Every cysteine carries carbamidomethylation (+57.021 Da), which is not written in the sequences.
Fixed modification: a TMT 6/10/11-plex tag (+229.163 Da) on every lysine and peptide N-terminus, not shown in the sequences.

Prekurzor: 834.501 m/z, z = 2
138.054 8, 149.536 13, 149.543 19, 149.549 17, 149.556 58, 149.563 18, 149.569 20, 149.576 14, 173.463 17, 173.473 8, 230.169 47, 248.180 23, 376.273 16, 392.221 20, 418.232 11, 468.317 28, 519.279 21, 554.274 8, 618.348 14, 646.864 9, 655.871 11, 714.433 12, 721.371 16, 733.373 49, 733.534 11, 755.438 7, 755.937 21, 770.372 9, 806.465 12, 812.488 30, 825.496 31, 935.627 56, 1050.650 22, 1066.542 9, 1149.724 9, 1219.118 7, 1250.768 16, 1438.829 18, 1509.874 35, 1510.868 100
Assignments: 230.17 is cleaved tag; 376.27 is y(1); 418.23 is b(2); 468.32 is y(4)²⁺; 519.28 is b(3); 618.35 is b(4); 646.86 is b(8)²⁺; 733.37 is b(5); 733.53 is y(2); 825.50 is p-H2O²⁺; 935.63 is y(4); 1050.65 is y(5); 1149.72 is y(6); 1250.77 is y(7)
Likeliest peptide: GMTVDTTKK [99%]
Monoisotopic mass: 1666.9896 Da
Share of listed intensity explained: 39%
Cleavages seen: 6 of 8
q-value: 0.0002
Observed mass: 1666.987 Da

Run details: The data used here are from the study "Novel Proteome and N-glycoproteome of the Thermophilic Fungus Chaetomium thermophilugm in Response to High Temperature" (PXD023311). The specimen is from Thermochaetoides thermophila. The sample: strain: CGMCC 3.17990; material: mycelium; medium: CCM medium; time: 3 days growth; temperature: 30, 50 and 55 °C mixed in one TMT set; fraction: 14. Proteins were digested with trypsin. The instrument was Q Exactive Plus, and the fragmentation method was HCD.